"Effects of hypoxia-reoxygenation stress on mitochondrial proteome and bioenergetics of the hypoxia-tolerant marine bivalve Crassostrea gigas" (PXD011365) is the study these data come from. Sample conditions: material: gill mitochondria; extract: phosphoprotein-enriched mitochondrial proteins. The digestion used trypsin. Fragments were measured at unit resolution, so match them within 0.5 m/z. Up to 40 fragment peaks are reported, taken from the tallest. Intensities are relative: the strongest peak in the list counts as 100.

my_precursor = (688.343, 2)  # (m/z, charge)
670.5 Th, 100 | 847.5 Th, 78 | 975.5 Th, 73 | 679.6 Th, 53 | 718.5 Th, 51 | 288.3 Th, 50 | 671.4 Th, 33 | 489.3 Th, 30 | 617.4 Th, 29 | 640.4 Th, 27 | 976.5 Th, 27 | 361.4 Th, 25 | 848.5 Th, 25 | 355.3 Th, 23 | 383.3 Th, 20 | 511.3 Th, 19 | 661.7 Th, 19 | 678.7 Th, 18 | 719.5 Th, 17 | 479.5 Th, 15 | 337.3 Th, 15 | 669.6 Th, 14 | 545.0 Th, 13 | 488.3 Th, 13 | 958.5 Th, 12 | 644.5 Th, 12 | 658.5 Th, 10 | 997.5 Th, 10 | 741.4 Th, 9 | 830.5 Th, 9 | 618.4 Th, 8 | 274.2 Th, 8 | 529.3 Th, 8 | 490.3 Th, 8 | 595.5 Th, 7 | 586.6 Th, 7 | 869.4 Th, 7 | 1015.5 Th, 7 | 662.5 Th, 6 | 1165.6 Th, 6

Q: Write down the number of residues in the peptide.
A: 12 residues long.

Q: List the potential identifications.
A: {"EGTIQETQQSVR": "very high, 99%"}

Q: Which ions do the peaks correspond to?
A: y2 = 274.2; y3 = 361.4; y4 = 489.3; y5 = 617.4; y6 = 718.5; y7 = 847.5; y8 = 975.5; y8++ = 488.3; y9++ = 545.0; y10++ = 595.5; b3 = 288.3; b5 = 529.3; b6 = 658.5; b9 = 1015.5; y7-NH3 = 830.5; y8-NH3 = 958.5; y8-H2O++ = 479.5; y10-H2O++ = 586.6; b4-H2O = 383.3; b5-H2O = 511.3; b6-H2O = 640.4; b7-H2O = 741.4; b8-H2O = 869.4; b9-H2O = 997.5; p-H2O++ = 679.6; y4 M+1 = 490.3; y5 M+1 = 618.4; y6 M+1 = 719.5; y7 M+1 = 848.5; y8 M+1 = 976.5

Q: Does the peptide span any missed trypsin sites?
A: Zero missed sites.

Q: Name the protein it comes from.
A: Glutamate receptor-interacting protein 1 (CGI_10026499, K1S0N3), residues 1236 to 1247.

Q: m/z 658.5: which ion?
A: Assignment for m/z 658.5: b6, i.e. the first 6 residues (EGTIQE), charge 1+.